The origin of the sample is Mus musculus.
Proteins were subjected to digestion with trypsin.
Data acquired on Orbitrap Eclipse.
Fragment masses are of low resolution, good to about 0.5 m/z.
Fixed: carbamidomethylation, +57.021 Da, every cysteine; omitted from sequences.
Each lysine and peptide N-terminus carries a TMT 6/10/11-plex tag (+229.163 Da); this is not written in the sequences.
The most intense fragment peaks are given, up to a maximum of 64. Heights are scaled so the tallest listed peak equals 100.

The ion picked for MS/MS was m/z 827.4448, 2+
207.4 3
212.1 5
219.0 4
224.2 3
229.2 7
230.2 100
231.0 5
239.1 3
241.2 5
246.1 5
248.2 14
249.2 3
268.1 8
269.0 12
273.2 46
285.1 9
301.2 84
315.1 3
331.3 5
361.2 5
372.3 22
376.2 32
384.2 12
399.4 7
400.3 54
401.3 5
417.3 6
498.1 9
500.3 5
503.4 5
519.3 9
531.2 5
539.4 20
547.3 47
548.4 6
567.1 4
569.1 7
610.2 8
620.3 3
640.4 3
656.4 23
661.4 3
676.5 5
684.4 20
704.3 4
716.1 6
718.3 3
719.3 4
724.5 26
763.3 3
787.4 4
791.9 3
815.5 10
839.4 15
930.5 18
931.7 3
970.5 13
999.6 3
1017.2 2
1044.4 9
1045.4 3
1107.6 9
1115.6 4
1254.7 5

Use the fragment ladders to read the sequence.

With m/z 827.4448 and charge 2+, the precursor has a neutral mass of 1652.875 Da.

y ladder, starting at 19.018 for water plus a proton, read from the C-terminus:
y1 376.2: +357.2 = K(+229.16)
y2 539.4: +163.2 = Y
y3 610.2: +70.8 = A
y4 724.5: +114.3 = N
y5 839.4: +114.9 = D
y6 970.5: +131.1 = M
y7 1107.6: +137.1 = H
y8 1254.7: +147.1 = F
MH+ - last y ion: 399.2 = perhaps A + V, or G + L/I, after taking off the terminal +229.16 (order unknown)

b fragments, read from the N-terminus, starting with one proton (1.007):
b1 301.2: +300.2 = A with the terminal +229.16
b2 400.3: +99.1 = V
b3 547.3: +147.0 = F
b4 684.4: +137.1 = H
b5 815.5: +131.1 = M
b6 930.5: +115.0 = D
b7 1044.4: +113.9 = N
b8 1115.6: +71.2 = A
Subtract the last b ion from the whole peptide (MH+, less water): 520.3 = perhaps K(+229.16) + Y (order unknown)

Peptide match AVFHMDNAYK; calc. mass 1652.875 Da.

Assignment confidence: secure
Peaks accounted for:
- a1, 273.2
- b1, 301.2
- a2, 372.3
- y1, 376.2
- b2, 400.3
- b2 M+1, 401.3
- a3, 519.3
- y2, 539.4
- b3, 547.3
- b3 M+1, 548.4
- y3, 610.2
- a4, 656.4
- b4, 684.4
- y4, 724.5
- b5, 815.5
- y5, 839.4
- b6, 930.5
- b6 M+1, 931.7
- y6, 970.5
- b7, 1044.4
- b7 M+1, 1045.4
- y7, 1107.6
- b8, 1115.6
- y8, 1254.7